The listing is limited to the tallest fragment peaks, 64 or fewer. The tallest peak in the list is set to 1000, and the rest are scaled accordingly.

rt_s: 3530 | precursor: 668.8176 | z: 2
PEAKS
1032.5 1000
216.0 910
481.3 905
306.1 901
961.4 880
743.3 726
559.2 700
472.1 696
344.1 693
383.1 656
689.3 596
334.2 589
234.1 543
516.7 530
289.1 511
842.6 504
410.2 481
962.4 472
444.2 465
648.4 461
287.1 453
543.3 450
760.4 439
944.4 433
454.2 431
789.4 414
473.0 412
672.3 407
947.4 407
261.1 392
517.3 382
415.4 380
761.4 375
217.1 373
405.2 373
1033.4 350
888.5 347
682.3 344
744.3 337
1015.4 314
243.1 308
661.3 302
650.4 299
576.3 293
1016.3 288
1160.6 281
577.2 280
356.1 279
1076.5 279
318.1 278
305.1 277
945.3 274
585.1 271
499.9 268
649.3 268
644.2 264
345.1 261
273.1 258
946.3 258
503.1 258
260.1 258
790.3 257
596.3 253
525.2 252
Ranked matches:
- WFAGNLASGGAAGAS (99%)
Modifications: none; Chemical formula: C59H85N17O19; Theoretical neutral mass: 1335.6208 Da; Error: -0.1 ppm; Explained intensity: 34%
Peaks accounted for: 1032.5 -> b11; 306.1 -> a2; 961.4 -> b10; 559.2 -> b5-NH3; 689.3 -> b6; 334.2 -> b2; 234.1 -> y3; 962.4 -> b10 isotope; 444.2 -> b4-H2O; 648.4 -> y9; 760.4 -> b7; 761.4 -> y10; 405.2 -> b3; 1033.4 -> b11 isotope; 576.3 -> b5; 1160.6 -> b13; 577.2 -> y8; 305.1 -> y4

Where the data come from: The specimen is from Arabidopsis thaliana. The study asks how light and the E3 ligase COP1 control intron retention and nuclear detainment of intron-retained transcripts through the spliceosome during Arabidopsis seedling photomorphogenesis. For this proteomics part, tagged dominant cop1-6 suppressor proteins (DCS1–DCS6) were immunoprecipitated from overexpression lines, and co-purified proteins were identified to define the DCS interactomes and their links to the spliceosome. Sample conditions: genotype: DCS6 overexpression (YFP tag); treatment: immunoprecipitation bait DCS6 (YFP tag). Cleavage enzyme: trypsin. How were the spectra acquired? On Orbitrap Fusion, using HCD. Fragments were measured at unit resolution, so match them within 0.5 m/z.